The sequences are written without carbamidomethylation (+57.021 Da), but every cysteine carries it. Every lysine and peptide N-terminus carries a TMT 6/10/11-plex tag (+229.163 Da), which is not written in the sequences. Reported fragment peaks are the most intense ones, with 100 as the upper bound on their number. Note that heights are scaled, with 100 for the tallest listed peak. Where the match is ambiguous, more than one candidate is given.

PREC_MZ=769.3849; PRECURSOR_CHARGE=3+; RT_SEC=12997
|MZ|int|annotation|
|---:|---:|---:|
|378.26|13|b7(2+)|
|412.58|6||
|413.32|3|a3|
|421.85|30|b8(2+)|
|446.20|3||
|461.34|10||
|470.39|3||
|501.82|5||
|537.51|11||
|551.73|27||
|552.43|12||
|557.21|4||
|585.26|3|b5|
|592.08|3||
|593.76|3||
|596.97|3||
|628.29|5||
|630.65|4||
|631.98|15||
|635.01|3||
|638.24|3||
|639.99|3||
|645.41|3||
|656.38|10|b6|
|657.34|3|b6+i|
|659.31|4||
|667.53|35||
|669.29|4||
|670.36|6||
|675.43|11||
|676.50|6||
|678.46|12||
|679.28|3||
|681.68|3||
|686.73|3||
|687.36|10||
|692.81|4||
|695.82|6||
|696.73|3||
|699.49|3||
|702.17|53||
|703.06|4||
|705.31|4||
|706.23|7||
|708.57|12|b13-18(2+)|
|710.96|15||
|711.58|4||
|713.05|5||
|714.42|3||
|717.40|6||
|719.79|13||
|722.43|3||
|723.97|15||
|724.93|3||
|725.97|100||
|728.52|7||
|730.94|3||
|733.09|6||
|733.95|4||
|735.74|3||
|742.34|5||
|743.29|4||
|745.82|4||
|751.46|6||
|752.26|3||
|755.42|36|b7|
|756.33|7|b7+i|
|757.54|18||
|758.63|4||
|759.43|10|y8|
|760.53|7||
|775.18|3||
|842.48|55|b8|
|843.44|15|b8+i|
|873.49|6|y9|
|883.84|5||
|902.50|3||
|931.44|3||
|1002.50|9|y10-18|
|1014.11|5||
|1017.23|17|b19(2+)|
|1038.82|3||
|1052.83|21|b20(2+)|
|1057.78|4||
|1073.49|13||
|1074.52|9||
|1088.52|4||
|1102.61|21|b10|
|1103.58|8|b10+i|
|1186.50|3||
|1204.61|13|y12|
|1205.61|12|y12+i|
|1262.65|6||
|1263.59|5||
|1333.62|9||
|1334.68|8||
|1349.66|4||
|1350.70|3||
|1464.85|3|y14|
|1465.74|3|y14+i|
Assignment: GGPGSAVSPYPSFNPSSDVAAL
Conf.: probable
Could also be: nothing close
PTMs: only the fixed ones | Calculated mass: 2305.1429 Da | Matched intensity: 33% | Cleavages seen: 9 of 21 | Observed mass: 2305.133 Da | Peptide ends: one end was not made by the enzyme | Stretches of unproven order: G1-S5, P9-Y10, P11-F13, P15-V19, A21-L22

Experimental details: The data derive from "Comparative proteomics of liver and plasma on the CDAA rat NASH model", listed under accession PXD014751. The sample was obtained from Rattus norvegicus. Sample details: strain: Han Wistar (RjHan:WI); time: 12 weeks on diet; diet: CDAA and CSAA animals mixed in one TMT plex. Digested with trypsin. Recorded with CID fragmentation (instrument: Orbitrap Fusion Lumos). MS2 resolution: low (0.5 m/z tolerance).